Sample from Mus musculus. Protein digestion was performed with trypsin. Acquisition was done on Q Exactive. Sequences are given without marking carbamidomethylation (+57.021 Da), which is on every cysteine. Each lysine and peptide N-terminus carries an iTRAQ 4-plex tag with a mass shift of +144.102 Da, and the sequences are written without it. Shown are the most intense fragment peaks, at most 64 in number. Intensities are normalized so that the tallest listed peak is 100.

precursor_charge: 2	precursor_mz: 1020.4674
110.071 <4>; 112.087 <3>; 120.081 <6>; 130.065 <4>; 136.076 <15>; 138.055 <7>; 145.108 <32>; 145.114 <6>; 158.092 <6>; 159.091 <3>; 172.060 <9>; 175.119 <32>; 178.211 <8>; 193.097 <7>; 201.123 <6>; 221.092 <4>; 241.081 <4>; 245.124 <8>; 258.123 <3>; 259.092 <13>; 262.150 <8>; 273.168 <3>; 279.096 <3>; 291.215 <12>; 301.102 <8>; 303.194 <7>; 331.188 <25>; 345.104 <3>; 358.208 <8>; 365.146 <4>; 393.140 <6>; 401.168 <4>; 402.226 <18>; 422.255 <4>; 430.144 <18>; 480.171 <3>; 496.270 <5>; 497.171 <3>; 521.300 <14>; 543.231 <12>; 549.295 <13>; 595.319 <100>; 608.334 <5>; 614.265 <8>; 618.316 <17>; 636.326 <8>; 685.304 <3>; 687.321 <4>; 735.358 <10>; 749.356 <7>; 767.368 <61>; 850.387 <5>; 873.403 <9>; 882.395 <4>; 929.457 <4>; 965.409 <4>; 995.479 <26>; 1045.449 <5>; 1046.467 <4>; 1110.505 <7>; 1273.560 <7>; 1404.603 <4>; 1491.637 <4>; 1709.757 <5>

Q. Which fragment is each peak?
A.
175.119	y1 +R
262.150	y2 +S
595.319	y5 +GYI
882.395	y8 +DGN(deam)
995.479	y9 +L
1110.505	y10 +D
1404.603	y12 +MY
1491.637	y13 +S
1709.757	y15 +AF
331.188	b1 +W
402.226	b2 +A
549.295	b3 +F
636.326	b4 +S
767.368	b5 +M
1045.449	b7 +YD
1273.560	b9 +LD
158.092	y1-NH3
245.124	y2-NH3
358.208	y3-NH3
618.316	b4-H2O
749.356	b5-H2O
303.194	a1
521.300	a3
608.334	a4
193.097	internal-GY-CO
201.123	internal-IS
221.092	internal-GY
279.096	internal-YD
345.104	internal-DGN(deam)G
393.140	internal-GN(deam)GY
401.168	internal-DLDG
497.171	internal-SMYD
112.087	immonium R-NH3
120.081	immonium F
136.076	immonium Y
159.091	immonium W
145.108	whole tag

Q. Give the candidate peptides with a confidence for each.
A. WAFSMYDLDGN(deam)GYISR
Probability: 0.99

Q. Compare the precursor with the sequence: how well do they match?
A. theoretical_mz=1020.4681; error=-0.7 ppm.